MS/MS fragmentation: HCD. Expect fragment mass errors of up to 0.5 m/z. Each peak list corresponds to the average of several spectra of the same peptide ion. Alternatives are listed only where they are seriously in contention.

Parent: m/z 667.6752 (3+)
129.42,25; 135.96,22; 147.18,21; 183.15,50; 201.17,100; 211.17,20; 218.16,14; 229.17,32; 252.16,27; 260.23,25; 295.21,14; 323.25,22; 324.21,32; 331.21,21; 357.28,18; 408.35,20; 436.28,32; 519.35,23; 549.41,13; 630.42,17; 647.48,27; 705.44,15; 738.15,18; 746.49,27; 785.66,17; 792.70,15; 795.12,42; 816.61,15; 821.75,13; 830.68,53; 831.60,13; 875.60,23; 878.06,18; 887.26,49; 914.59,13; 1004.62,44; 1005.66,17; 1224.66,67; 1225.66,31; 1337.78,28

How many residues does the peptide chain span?
A total of 18 residues.

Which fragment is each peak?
[(147.18, "y1"), (260.23, "y2"), (519.35, "y4"), (647.48, "y5"), (746.49, "y6"), (875.60, "y7"), (1004.62, "y8"), (1224.66, "y10"), (1337.78, "y11"), (738.15, "y12 2+"), (795.12, "y14 2+"), (830.68, "y15 2+"), (887.26, "y16 2+"), (229.17, "b2"), (630.42, "y5-NH3"), (878.06, "y16-H2O 2+"), (211.17, "b2-H2O"), (201.17, "a2"), (324.21, "b3-H2O or y5 2+"), (821.75, "b15 2+ or y15-H2O 2+"), (1005.66, "y8 M+1"), (1225.66, "y10 M+1")]

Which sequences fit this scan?
* EVLAGGHLGYEEVQC[+57.0215]VLK (0.99)

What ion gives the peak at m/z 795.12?
m/z 795.12, ion y14 2+, the last 14 residues (GGHLGYEEVQCVLK), charge 2+.

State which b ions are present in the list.
b2.

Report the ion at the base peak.
m/z 201.17 represents a2, namely the first 2 residues (EV), charge 1+, minus CO.

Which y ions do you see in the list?
y1, y2, y4, y5, y6, y7, y8, y10, y11, y12, y14, y15 and y16.